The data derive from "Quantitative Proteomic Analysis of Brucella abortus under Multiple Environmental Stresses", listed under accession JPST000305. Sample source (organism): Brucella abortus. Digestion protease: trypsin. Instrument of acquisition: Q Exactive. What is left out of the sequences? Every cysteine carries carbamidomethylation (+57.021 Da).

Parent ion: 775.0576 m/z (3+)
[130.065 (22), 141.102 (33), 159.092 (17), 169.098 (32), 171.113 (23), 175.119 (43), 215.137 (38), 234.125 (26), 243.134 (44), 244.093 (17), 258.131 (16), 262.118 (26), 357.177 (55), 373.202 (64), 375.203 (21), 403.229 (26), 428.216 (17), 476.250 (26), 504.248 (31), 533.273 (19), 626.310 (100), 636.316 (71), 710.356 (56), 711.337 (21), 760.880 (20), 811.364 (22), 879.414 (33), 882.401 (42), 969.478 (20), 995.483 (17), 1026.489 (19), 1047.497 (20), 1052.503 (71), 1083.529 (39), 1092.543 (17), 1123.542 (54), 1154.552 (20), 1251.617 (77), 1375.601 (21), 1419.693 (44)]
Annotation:
373.202,y3 +PEK
969.478,y8
1026.489,y9 +G
1083.529,y10 +G
1154.552,y11 +A
1251.617,y12 +P
626.310,y12++
1419.693,y14 +PA
710.356,y14++
760.880,y15++ +T
243.134,b2 +LE
357.177,b3 +N
504.248,b4 +F
215.137,a2
476.250,a4
141.102,internal PA-CO
169.098,internal PA
234.125,internal NF-CO
244.093,internal EN
262.118,internal NF
375.203,internal NFI
159.092,imm(W)
Candidate sequences:
#1 LENFIWTPAPAGGPYQAHPEK, probability 99%
Calculated mass: 2322.1433 Da
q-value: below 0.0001
From protein: Putative ABC transporter peptide-binding protein BruAb2_0792 (BruAb2_0792, Q577J8)
Residues: 502-522
Protein's organism: Brucella abortus
Observed mass: 2322.151 Da
Residues the ladder does not order: L1-E2, I5-W6, P8-A9, P14-H18, P19-K21
Probable second peptide in the scan: LGADAAGLAYDAWEK, 2+, precursor 775.88. Ions: b2 171.113, b5 428.216, y4 533.273, y6 811.364, y7 882.401, y8 995.483, y9 1052.503, y10 1123.542